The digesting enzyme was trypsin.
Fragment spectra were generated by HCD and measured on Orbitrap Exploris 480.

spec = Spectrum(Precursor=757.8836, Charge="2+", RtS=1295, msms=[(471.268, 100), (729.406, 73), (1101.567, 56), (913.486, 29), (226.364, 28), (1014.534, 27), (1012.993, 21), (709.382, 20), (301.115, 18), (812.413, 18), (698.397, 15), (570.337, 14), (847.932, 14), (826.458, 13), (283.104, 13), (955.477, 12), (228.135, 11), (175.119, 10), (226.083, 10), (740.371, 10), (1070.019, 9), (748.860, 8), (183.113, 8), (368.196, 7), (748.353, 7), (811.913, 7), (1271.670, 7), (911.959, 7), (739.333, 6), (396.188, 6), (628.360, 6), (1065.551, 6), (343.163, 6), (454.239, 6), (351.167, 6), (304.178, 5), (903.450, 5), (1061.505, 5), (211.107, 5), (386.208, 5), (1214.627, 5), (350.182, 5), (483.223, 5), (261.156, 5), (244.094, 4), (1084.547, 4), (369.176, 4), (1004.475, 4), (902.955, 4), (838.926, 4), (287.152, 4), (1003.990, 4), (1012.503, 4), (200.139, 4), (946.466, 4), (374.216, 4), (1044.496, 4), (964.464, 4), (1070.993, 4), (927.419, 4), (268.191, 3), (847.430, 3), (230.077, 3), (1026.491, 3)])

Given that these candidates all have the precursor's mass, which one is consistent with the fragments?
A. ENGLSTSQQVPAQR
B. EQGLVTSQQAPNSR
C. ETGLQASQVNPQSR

Option A: ENGLSTSQQVPAQR.

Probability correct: 99%
Assigned peaks:
175.119 → y(1)
200.139 → int. QV-CO
226.083 → b(2)-H2O
228.135 → int. QV
244.094 → b(2)
283.104 → b(3)-H2O
301.115 → b(3)
374.216 → y(3)
396.188 → b(4)-H2O
454.239 → y(4)-NH3
471.268 → y(4)
483.223 → b(5)-H2O
570.337 → y(5)
698.397 → y(6)
826.458 → y(7)
913.486 → y(8)
927.419 → b(9)-H2O
1014.534 → y(9)
1026.491 → b(10)-H2O
1044.496 → b(10)
1084.547 → y(10)-NH3
1101.567 → y(10)
1271.670 → y(12)